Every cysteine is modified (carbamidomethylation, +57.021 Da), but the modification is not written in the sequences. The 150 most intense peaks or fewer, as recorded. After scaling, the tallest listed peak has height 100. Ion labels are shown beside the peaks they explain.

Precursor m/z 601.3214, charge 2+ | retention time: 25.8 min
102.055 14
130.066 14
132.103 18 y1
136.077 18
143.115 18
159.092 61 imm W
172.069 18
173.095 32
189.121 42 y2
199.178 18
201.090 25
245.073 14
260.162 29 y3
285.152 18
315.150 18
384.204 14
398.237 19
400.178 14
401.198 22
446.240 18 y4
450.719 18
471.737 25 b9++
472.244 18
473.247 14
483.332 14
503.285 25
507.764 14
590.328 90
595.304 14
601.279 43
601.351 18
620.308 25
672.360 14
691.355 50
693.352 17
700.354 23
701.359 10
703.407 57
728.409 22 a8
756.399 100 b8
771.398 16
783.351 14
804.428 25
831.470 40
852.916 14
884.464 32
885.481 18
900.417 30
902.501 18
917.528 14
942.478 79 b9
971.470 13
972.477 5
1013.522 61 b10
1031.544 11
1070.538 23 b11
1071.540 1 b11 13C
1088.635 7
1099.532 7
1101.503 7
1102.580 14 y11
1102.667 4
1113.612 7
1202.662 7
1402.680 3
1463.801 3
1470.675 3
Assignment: VRADGGSIWAGI
Est. probability: 90%
Modifications: none
Precursor mass error: +2.6 ppm
Explained intensity: 32%
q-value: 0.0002
Order not fixed by the main ion series: R2-I8

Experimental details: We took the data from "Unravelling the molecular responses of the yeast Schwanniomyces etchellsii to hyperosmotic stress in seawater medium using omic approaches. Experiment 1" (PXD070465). Recorded for this sample: organism: Schwanniomyces etchellsii; strain: CECT 11406; material: yeast cells. Protease used: trypsin. These spectra were measured on TripleTOF 6600+.